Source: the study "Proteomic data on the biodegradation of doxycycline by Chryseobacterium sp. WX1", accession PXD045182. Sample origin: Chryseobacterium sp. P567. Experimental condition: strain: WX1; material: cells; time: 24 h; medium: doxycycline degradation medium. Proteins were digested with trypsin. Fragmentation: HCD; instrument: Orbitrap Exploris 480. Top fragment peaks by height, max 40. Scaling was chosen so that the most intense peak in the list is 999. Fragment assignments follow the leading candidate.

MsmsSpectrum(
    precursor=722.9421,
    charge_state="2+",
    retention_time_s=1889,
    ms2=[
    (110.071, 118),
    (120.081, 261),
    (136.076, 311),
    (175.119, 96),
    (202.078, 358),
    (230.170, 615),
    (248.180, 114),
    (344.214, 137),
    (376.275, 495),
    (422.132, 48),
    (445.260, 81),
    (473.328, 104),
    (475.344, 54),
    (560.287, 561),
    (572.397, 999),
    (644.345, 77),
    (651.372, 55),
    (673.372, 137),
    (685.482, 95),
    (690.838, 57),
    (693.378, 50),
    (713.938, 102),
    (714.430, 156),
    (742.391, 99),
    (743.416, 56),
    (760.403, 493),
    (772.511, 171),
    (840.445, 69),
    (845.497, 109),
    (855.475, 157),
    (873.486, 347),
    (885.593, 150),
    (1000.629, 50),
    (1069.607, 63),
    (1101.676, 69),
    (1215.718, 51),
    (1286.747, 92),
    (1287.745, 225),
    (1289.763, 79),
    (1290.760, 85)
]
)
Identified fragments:
  230.170 tag ion
  344.214 b1
  376.275 y1
  445.260 b2
  475.344 y2
  560.287 b3
  572.397 y3
  673.372 b4
  685.482 y4
  713.938 p-18(2+)
  714.430 p-17(2+)
  742.391 b5-18
  760.403 b5
  772.511 y5
  845.497 a6
  855.475 b6-18
  873.486 b6
  885.593 y6
  1000.629 y7
  1069.607 b8
  1101.676 y8
Likeliest peptide: (tmt)-NTDISIPVK(tmt)
How sure: confident
Runners-up: none in contention
Elemental formula: C59[13C]8H115N13[15N]2O19; Matched intensity: 69%; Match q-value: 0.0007; Protein match: Aminopeptidase (EU348_06565, A0A411DTV5)